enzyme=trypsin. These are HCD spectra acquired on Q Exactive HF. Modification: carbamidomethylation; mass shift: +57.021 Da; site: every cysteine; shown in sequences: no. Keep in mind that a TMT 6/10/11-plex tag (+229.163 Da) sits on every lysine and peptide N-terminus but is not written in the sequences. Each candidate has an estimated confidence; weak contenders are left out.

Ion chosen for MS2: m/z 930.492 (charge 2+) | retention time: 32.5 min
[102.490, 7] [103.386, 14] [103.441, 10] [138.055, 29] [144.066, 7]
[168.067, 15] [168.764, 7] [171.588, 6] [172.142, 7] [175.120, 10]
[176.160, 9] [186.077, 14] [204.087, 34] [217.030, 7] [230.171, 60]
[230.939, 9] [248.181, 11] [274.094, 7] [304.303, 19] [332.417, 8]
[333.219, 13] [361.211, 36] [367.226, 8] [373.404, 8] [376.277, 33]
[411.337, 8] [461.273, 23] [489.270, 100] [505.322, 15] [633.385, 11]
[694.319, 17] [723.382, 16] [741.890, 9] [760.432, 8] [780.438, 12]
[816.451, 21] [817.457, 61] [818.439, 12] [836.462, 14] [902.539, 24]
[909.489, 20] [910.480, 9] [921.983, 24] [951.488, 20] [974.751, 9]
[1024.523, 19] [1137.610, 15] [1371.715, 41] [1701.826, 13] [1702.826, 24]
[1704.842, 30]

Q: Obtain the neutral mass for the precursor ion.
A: 1858.969 Da, i.e. (m/z − 1.00728) × 2.

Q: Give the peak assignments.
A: y1 +K (376.277), y2 +E (505.322), y3 +Q (633.385), y4 +F (780.438), y5 +E (909.489), y6 +D (1024.523), y7 +L (1137.610), y9 +PH (1371.715), b1 +M (361.211), b2 +Q (489.270), b4 +PH (723.382), b5 +L (836.462), b6 +D (951.488), b5-H2O (818.439), a1 (333.219), a2 (461.273), prec-NH3^2+ (921.983), intact tag (230.171)

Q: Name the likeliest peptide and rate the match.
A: {"MQPHLDEFQEK": "secure, 99%"}

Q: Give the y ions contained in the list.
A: y1, y2, y3, y4, y5, y6, y7 and y9.

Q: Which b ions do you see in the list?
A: b1, b2, b4, b5 and b6.